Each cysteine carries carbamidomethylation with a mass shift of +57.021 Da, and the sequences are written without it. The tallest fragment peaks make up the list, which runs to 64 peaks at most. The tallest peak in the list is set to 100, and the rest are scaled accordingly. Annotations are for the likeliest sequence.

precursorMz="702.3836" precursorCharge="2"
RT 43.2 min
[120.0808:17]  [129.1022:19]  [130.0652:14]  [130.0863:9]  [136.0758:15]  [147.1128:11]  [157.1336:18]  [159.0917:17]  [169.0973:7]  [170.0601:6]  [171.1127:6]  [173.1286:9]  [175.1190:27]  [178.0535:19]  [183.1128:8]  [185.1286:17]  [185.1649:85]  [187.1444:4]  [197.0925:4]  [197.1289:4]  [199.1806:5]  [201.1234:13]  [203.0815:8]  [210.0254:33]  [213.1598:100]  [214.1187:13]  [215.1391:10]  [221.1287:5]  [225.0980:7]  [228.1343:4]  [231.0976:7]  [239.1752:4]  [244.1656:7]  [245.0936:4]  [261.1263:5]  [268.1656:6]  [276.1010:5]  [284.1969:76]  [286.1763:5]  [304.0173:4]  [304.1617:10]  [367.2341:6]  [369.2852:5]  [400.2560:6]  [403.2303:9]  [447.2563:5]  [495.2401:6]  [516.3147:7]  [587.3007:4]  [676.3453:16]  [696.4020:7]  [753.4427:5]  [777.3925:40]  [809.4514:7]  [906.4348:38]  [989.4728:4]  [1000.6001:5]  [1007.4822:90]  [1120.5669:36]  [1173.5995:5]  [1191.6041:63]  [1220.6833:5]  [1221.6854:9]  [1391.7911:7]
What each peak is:
157.1336 int. LA-28
175.1190 y1
185.1286 int. LA
185.1649 a2
187.1444 int. LT-28
197.1289 int. LT-18
213.1598 b2
215.1391 int. LT
231.0976 int. TE
268.1656 int. ALT-18
284.1969 b3
286.1763 int. ALT
304.1617 y2
403.2303 y3
495.2401 y8-18^2
516.3147 y4
587.3007 y10-18^2
676.3453 y5
777.3925 y6
906.4348 y7
989.4728 y8-18
1007.4822 y8
1120.5669 y9
1173.5995 y10-18
1191.6041 y10
Proposed peptide: VLALTETCLVER - 99%
Calculated mass: 1402.7490 Da
Precursor mass error: +2.6 ppm
Bond coverage: 10 of 11
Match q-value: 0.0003
Protein: DnaJ homolog subfamily C member 13 (DNAJC13, O75165)
Residues: 254-265
Species: Homo sapiens
Order not shown by the fragments: V1-L2

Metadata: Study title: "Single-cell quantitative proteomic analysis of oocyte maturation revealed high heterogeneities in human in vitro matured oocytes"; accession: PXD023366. The sample under study is from Homo sapiens. Protein digestion was performed with trypsin. Measured on Q Exactive HF (HCD).